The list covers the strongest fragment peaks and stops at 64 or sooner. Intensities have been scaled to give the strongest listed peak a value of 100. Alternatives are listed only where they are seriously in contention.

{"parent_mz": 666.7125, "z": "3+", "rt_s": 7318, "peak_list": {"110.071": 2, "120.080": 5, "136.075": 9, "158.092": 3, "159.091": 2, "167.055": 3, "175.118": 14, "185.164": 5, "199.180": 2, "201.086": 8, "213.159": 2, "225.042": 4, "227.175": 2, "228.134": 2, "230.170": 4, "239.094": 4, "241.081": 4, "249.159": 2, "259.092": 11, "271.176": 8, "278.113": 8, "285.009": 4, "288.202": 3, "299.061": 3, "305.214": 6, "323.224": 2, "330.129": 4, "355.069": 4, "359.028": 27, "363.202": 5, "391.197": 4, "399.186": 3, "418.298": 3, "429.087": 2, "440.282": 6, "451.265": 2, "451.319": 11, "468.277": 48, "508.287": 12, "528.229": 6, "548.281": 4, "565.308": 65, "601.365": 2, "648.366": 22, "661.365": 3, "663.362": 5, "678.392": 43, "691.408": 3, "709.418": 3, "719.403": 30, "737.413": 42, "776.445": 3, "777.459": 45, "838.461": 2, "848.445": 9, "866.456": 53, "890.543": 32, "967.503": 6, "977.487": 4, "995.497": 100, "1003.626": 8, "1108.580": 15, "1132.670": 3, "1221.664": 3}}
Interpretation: (+304.21)-YPTAEEILVLGGYLR
How sure: firm, 99%
Modified residues: a TMTpro tag on the N-terminus
Chemical formula: C87[13C]7H149N19[15N]2O26
Theoretical neutral mass: 1997.1158 Da
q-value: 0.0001
Organism: Mus musculus
Observed mass: 1997.116 Da
Assignments:
175.12 y1
288.20 y2
451.27 y3
508.29 y4
565.31 y5
678.39 y6
777.46 y7
890.54 y8
1003.63 y9
1132.67 y10
468.28 b1
737.41 b4
866.46 b5
995.50 b6
1108.58 b7
1221.66 b8
158.09 y1-NH3
271.18 y2-NH3
548.28 y5-NH3
661.37 y6-NH3
648.37 b3-H2O
719.40 b4-H2O
848.45 b5-H2O
977.49 b6-H2O
440.28 a1
709.42 a4
838.46 a5
967.50 a6
185.16 internal-LV-CO
199.18 internal-IL-CO
201.09 internal-AE
213.16 internal-LV
227.18 internal-IL
228.13 internal-LGG
241.08 internal-EE-H2O
259.09 internal-EE
278.11 internal-GGY
330.13 internal-AEE
391.20 internal-LGGY
399.19 internal-PTAE
528.23 internal-PTAEE
136.08 imm Y
305.21 intact tag

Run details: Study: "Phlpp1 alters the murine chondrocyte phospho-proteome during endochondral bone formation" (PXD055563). Sampled organism(s): Mus musculus. Sample conditions: material: chondrocytes; extract: total protein (unenriched); fraction: 10. Proteins were subjected to digestion with trypsin. Mass spectrometer: Orbitrap Fusion Lumos.